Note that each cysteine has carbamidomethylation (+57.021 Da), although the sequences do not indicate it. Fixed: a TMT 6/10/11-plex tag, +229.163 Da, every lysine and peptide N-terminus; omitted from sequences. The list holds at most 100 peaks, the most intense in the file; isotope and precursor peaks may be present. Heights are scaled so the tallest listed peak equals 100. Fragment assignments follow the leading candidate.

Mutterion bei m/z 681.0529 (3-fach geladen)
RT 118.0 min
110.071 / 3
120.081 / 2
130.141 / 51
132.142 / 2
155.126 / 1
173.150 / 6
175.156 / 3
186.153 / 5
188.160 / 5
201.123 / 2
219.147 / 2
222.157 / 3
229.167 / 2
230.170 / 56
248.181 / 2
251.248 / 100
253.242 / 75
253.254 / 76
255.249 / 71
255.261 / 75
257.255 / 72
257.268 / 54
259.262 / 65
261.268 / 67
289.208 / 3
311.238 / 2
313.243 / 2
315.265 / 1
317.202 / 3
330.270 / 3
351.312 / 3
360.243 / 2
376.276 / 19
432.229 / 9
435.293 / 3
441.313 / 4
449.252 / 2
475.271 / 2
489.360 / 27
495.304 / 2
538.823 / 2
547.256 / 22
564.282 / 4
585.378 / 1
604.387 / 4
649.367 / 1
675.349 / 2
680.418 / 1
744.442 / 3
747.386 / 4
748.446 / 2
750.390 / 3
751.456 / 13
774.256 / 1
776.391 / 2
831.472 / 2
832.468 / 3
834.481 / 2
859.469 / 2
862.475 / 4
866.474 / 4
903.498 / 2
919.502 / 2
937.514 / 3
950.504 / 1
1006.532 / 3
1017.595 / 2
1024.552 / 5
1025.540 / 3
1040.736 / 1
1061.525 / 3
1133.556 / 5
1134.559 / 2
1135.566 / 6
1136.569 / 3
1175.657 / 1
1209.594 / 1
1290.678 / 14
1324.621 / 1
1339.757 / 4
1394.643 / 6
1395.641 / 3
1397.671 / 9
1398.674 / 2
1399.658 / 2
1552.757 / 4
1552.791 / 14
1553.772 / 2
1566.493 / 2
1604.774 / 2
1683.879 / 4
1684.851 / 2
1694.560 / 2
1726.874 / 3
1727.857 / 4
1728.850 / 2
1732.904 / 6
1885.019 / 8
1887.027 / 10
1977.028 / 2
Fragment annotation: 120.081 -> imm. F, 130.141 -> tag reporter, 230.170 -> tag ion, 289.208 -> a1, 317.202 -> b1, 376.276 -> y1, 432.229 -> b2, 489.360 -> y2, 547.256 -> b3, 604.387 -> y3, 751.456 -> y4, 866.474 -> y5, 919.502 -> y6-H2O, 937.514 -> y6, 1006.532 -> y7-H2O, 1017.595 -> b5, 1024.552 -> y7, 1175.657 -> b7, 1552.791 -> b10
Candidate: SN[Deamidated]DKLSADFDIK
Assignment confidence: 0.90
Mods: deamidation on N2; Chemical formula: C82[13C]12H152N17[15N]3O29; Calculated monoisotopic mass: 2040.1348 Da; Bonds covered: 10 of 11; Protein: VWFD domain-containing protein (MGAL_10B092382A, A0A8B6HNF8); Position in protein: 2120-2131; Neutral mass: 2040.137 Da; Stretches of unproven order: K4-L5

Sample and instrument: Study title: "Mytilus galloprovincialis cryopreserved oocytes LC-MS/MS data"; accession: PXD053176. Taxonomy: Mytilus galloprovincialis. Sample details: material: oocytes; multiplexed conditions: seawater control, DMSO 1.5 M, ethylene glycol 1.5 M, each cryoprotectant with flash freezing or monitored slow freezing; fraction: 4. The protease used was trypsin. Note that the instrument was LTQ Orbitrap Elite.